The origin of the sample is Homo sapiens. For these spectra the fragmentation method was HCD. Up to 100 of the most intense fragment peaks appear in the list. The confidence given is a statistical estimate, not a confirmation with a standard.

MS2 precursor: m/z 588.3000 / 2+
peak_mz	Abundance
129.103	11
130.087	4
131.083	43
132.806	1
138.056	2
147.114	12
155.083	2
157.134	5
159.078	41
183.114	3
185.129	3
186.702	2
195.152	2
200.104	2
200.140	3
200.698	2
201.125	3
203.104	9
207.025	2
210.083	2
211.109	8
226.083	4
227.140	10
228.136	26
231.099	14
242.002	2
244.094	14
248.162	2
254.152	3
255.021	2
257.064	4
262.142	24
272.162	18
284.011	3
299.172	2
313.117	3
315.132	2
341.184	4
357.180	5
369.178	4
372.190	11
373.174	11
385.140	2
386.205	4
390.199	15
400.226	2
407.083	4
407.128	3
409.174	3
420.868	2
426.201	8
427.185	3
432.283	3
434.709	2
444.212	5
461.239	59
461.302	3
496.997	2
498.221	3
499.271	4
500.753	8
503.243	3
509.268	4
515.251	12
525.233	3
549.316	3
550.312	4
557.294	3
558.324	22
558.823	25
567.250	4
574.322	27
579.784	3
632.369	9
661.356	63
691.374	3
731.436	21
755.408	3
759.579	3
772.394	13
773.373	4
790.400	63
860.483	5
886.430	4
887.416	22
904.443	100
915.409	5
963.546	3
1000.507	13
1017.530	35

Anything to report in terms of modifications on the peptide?
No, none.

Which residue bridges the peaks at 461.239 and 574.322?
That is a gap of 113.083, so it matches leucine or isoleucine (L/I) (residue mass 113.084).

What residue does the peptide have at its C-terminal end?
Lysine, i.e. K.

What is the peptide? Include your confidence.
SALNESLAQDK
Estimated probability: 90%

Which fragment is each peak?
y1 147.114
y2 262.142
y3 390.199
y4 461.239
y5 574.322
y6 661.356
y7 790.400
y8 904.443
y9 1017.530
y9++ 509.268
b2 159.078
b3 272.162
b4 386.205
b5 515.251
y1-H2O 129.103
y1-NH3 130.087
y3-H2O 372.190
y3-NH3 373.174
y4-NH3 444.212
y5-NH3 557.294
y7-H2O 772.394
y7-NH3 773.373
y8-H2O 886.430
y8-NH3 887.416
y9-NH3 1000.507
y9-NH3++ 500.753
b3-H2O 254.152
b4-NH3 369.178
b5-NH3 498.221
a2 131.083
parent-NH3++ 579.784
internal-AL-CO 157.134
internal-SL-H2O 183.114
internal-AL 185.129
internal-AQ 200.104
internal-LN-CO 200.140
internal-SL 201.125
internal-NE-H2O 226.083
internal-LN 228.136
internal-NE 244.094
internal-ALN 299.172
internal-AQD 315.132
internal-LNE 357.180

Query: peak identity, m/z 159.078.
Peak m/z 159.078 -> b2: the first 2 residues (SA), charge 1+.

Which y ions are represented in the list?
y1, y2, y3, y4, y5, y6, y7, y8 and y9.